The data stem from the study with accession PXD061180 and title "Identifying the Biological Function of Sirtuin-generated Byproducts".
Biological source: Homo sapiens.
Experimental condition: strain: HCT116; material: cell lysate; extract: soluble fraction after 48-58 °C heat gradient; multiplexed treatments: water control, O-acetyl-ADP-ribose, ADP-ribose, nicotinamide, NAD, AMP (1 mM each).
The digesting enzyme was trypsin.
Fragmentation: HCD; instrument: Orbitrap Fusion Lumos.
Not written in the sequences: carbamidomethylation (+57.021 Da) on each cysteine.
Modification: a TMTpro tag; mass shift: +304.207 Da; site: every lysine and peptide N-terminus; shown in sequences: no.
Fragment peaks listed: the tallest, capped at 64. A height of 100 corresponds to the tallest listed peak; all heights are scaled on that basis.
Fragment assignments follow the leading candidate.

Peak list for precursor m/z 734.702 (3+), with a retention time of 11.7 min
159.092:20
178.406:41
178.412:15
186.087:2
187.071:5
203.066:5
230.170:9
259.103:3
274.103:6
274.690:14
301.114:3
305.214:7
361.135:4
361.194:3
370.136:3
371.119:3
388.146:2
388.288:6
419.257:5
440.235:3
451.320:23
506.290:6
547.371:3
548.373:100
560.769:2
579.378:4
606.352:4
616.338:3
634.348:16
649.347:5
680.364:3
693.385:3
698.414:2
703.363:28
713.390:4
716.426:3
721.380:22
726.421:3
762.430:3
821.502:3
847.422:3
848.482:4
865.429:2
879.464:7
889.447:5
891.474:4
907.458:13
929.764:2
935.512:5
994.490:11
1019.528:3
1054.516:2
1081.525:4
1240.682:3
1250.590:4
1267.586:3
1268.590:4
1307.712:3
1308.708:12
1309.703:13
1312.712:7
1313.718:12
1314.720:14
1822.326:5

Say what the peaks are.
y1+ +K 451.320, y2+ +P 548.373, y2++ 274.690, y5+ +DGQ 848.482, y6+ +S 935.512, b2+ +GG 419.257, b3+ +S 506.290, b4+ +Q 634.348, b5+ +S 721.380, b6+ +W 907.458, b7+ +S 994.490, b8+ +S 1081.525, b10+ +GE 1267.586, y4-NH3+ 716.426, b4-H2O+ 616.338, b5-H2O+ 703.363, b6-H2O+ 889.447, a4+ 606.352, a5+ 693.385, a6+ 879.464, internal GQ 186.087, internal GE 187.071, internal SD 203.066, internal SGE 274.103, internal DGQ 301.114, internal SSGE 361.135, internal SDGQ 388.146, imm(W) 159.092, intact tag 305.214, b10+ isotope 1268.590

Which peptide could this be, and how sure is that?
GGSQSWSSGESDGQPK
Estimated confidence: 99%

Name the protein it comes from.
Isoform 2 of DnaJ homolog subfamily A member 4 (DNAJA4, Q8WW22-2), residues 4 to 19.